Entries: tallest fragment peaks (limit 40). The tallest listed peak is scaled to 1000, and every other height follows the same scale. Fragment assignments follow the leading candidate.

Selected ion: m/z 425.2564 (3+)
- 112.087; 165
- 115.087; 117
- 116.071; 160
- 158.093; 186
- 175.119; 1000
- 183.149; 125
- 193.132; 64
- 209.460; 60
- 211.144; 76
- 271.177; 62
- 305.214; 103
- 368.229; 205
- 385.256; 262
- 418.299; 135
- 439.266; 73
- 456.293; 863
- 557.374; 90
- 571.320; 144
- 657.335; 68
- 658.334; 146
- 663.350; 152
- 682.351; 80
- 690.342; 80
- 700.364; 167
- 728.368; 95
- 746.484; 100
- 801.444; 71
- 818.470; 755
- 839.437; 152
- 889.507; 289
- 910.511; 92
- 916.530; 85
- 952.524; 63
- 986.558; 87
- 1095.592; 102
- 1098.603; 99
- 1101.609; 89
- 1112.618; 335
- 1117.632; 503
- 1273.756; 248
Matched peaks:
- 175.119: y1
- 456.293: y4
- 818.470: b4
- 889.507: b5
- 385.256: y3
- 1273.756: precursor
- 368.229: y3-NH3
- 158.093: y1-NH3
- 700.364: y6
- 112.087: Imm-R-NH3
- 839.437: y7-NH3
- 571.320: y5
- 418.299: b1
- 183.149: internal-PL-CO
- 305.214: whole tag
- 557.374: b2-NH3
- 986.558: b6
- 682.351: y6-H2O
- 211.144: internal-PL
- 439.266: y4-NH3
- 801.444: b4-NH3
- 193.132: y3++
- 271.177: y2-NH3
Leading candidate: (tmtpro)-LREDAPLR
Est. probability: 0.99
Molecular formula: C49[13C]7H97N15[15N]2O16
Calculated monoisotopic mass: 1272.7475 Da
Matched intensity: 70%
Bonds covered: 7 of 7
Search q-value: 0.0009
Protein match: LEM domain-containing protein 2 (LEMD2, Q8NC56)
Organism: Homo sapiens
Measured neutral mass: 1272.747 Da

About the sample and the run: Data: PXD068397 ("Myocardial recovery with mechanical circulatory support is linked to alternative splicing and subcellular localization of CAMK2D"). Taxon: Homo sapiens. Digestion of the proteins employed trypsin. Recorded on Q Exactive HF-X. Fragment m/z values are singly charged equivalents where a charge could be assigned, and as recorded otherwise.